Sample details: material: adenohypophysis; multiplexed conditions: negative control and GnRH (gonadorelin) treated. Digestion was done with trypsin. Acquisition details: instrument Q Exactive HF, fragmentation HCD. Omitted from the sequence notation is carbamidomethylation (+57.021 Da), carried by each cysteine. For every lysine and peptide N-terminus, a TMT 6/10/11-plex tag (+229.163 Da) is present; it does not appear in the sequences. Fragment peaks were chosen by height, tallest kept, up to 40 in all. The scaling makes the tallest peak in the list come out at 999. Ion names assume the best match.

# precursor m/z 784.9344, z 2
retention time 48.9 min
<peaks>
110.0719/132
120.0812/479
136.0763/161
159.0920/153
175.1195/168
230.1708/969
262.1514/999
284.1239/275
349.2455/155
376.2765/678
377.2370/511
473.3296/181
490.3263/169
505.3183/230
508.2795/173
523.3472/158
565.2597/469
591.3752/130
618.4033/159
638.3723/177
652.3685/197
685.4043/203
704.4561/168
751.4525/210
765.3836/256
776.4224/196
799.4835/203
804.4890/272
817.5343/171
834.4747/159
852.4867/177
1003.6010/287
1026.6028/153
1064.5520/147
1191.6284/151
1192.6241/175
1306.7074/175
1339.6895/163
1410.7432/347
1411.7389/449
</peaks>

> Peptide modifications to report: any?
No, nothing to report.

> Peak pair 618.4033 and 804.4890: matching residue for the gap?
The peaks are 186.0857 apart, matching tryptophan (W) with residue mass 186.0793.

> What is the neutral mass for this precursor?
It comes to 1567.854 Da, via (m/z − 1.00728) × 2.

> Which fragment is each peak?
[(376.2765, "y1"), (505.3183, "y2"), (618.4033, "y3"), (804.4890, "y4"), (1192.6241, "y7"), (377.2370, "b1"), (508.2795, "b2"), (765.3836, "b4"), (1064.5520, "b6"), (349.2455, "a1"), (776.4224, "p-NH3(2+)"), (120.0812, "immonium F"), (159.0920, "immonium W"), (230.1708, "intact tag")]

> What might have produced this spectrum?
FMQEWLEK
P(correct): 95%
Could also be: none found
Probably co-isolated: FITLLADTSDSR (2+, m/z 784.43): y1 175.1195, y2 262.1514, b2 490.3263, y5 565.2597, b3 591.3752, b4 704.4561, b5 817.5343, b7 1003.6010, y11 1191.6284, b10 1306.7074